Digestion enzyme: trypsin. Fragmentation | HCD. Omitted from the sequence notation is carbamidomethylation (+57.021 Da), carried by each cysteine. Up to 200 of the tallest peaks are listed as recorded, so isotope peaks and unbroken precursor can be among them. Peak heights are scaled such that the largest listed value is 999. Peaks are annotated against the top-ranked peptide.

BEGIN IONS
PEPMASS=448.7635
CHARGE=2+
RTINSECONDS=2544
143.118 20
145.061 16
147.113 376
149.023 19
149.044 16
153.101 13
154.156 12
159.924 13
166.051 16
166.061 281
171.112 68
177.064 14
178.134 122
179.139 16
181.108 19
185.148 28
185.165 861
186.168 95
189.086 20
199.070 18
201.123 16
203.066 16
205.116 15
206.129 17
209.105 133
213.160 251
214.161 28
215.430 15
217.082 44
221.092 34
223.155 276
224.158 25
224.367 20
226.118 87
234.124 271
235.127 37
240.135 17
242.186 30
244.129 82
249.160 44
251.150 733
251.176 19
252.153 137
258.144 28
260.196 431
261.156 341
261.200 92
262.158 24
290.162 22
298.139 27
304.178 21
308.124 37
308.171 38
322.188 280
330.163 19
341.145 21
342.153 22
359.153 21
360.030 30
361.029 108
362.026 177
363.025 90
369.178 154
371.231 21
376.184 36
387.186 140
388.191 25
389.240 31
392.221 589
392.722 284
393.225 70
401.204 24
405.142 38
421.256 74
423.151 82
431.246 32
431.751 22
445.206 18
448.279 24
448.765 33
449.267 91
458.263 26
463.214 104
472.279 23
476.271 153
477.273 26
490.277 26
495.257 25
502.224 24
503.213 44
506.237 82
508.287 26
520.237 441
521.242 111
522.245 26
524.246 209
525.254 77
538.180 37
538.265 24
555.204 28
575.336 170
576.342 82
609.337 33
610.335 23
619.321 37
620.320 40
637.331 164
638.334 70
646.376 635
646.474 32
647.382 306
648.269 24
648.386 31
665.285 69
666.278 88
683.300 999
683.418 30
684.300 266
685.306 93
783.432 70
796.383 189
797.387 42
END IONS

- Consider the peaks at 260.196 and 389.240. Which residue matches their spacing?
  The separation is 129.044, consistent with glutamate (E) at residue mass 129.043.

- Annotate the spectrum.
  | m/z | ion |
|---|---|
| 147.113 | y1 +K |
| 260.196 | y2 +I |
| 389.240 | y3 +E |
| 476.271 | y4 +S |
| 575.336 | y5 +V |
| 646.376 | y6 +A |
| 783.432 | y7 +H |
| 392.221 | y7++ |
| 251.150 | b2 +LH |
| 322.188 | b3 +A |
| 421.256 | b4 +V |
| 508.287 | b5 +S |
| 637.331 | b6 +E |
| 242.186 | y2-H2O |
| 371.231 | y3-H2O |
| 458.263 | y4-H2O |
| 304.178 | b3-H2O |
| 490.277 | b5-H2O |
| 619.321 | b6-H2O |
| 223.155 | a2 |
| 609.337 | a6 |
| 448.765 | parent++ |
| 240.135 | int. AVS-H2O |
| 258.144 | int. AVS |
| 308.171 | int. HAV |
| 387.186 | int. AVSE |
| 224.158 | a2 13C |
| 252.153 | b2 13C |
| 261.200 | y2 13C |
| 388.191 | int. AVSE 13C |
| 392.722 | y7++ 13C |
| 393.225 | y7++ 13C2 |
| 477.273 | y4 13C |
| 576.342 | y5 13C |
| 610.335 | a6 13C |
| 638.334 | b6 13C |
| 647.382 | y6 13C |
| 648.386 | y6 13C2 |

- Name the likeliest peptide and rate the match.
  LHAVSEIK (99%)
Another precursor seems to contribute: VLYGSDNK (2+, m/z 448.23): b2 213.160, y2 261.156, y3 376.184, y4 463.214, y5 520.237, y6 683.300, y7 796.383